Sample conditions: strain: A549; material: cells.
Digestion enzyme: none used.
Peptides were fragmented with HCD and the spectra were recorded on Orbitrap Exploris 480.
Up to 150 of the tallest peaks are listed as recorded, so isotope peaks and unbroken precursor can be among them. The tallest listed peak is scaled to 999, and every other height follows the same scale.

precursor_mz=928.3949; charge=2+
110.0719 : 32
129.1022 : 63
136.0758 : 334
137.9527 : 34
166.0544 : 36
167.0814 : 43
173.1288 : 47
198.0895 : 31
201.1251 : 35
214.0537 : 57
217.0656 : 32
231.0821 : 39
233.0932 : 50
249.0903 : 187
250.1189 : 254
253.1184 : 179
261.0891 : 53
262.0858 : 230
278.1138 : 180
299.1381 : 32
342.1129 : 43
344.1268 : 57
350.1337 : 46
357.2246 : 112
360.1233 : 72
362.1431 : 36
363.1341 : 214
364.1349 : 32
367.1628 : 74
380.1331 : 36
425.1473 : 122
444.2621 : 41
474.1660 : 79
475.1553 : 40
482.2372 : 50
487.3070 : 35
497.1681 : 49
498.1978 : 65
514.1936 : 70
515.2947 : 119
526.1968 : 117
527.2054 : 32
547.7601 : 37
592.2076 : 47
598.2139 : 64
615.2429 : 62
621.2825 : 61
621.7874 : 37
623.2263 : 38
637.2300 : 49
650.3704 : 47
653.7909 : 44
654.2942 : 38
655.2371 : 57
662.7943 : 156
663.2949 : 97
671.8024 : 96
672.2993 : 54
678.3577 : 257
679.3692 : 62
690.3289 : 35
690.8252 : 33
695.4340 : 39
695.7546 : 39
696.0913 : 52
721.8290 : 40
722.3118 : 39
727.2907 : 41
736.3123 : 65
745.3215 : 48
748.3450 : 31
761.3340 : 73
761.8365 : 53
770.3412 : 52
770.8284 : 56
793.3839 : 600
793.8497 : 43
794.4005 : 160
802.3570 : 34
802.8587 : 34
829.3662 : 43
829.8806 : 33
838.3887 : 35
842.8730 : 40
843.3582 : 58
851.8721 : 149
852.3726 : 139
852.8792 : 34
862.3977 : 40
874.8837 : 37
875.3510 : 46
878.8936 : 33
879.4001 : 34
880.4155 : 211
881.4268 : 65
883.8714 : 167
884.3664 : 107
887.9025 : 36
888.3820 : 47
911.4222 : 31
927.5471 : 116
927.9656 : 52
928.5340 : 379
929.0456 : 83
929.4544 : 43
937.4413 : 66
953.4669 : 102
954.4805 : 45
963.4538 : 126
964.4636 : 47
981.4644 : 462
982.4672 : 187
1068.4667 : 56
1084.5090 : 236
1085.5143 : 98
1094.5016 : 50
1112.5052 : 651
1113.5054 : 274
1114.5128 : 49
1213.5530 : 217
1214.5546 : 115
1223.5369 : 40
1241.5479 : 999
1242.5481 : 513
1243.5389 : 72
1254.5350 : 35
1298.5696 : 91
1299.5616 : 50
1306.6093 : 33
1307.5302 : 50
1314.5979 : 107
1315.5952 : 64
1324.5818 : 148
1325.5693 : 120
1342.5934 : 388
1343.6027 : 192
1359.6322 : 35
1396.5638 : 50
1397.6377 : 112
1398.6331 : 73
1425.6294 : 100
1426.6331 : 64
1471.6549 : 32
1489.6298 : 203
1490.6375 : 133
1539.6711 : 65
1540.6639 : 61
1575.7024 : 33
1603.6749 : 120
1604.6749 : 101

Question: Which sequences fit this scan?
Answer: SLRSAYDSTMETM[+15.9949]NYA, 99%

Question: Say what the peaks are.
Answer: imm. Y = 136.0758 | a2 = 173.1288 | b2 = 201.1251 | internal TM[+15.9949]-H2O = 231.0821 | internal TM[+15.9949] = 249.0903 | internal NY-CO = 250.1189 | y2 = 253.1184 | internal ME = 261.0891 | internal M[+15.9949]N = 262.0858 | internal NY = 278.1138 | y3-NH3 = 350.1337 | b3 = 357.2246 | internal TM[+15.9949]N = 363.1341 | internal TM[+15.9949]N iso1 = 364.1349 | y3 = 367.1628 | internal M[+15.9949]NY = 425.1473 | y4-NH3 = 497.1681 | y4 = 514.1936 | b5 = 515.2947 | internal TM[+15.9949]NY = 526.1968 | y5-NH3 = 598.2139 | y5 = 615.2429 | b11++ = 621.2825 | b11++ iso1 = 621.7874 | b12-H2O++ = 662.7943 | b12-H2O++ iso1 = 663.2949 | b12++ = 671.8024 | b12++ iso1 = 672.2993 | b6 = 678.3577 | b13-H2O++ = 736.3123 | b13++ = 745.3215 | b7 = 793.3839 | b15-NH3++ = 875.3510 | b8 = 880.4155 | b8 iso1 = 881.4268 | b15++ = 883.8714 | b15++ iso1 = 884.3664 | a9 = 953.4669 | b9-H2O = 963.4538 | b9-H2O iso1 = 964.4636 | b9 = 981.4644 | b9 iso1 = 982.4672 | a10 = 1084.5090 | a10 iso1 = 1085.5143 | b10-H2O = 1094.5016 | b10 = 1112.5052 | b10 iso1 = 1113.5054 | b10 iso2 = 1114.5128 | a11 = 1213.5530 | a11 iso1 = 1214.5546 | b11-H2O = 1223.5369 | b11 = 1241.5479 | b11 iso1 = 1242.5481 | a12 = 1314.5979 | a12 iso1 = 1315.5952 | b12-H2O = 1324.5818 | b12 = 1342.5934 | b12 iso1 = 1343.6027 | b13-CH4SO = 1425.6294 | b13-CH4SO iso1 = 1426.6331 | b13 = 1489.6298 | b13 iso1 = 1490.6375 | b14-CH4SO = 1539.6711 | b14-CH4SO iso1 = 1540.6639 | b14 = 1603.6749 | b14 iso1 = 1604.6749

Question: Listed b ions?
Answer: b2, b3, b5, b6, b7, b8, b9, b10, b11, b12, b13, b14 and b15.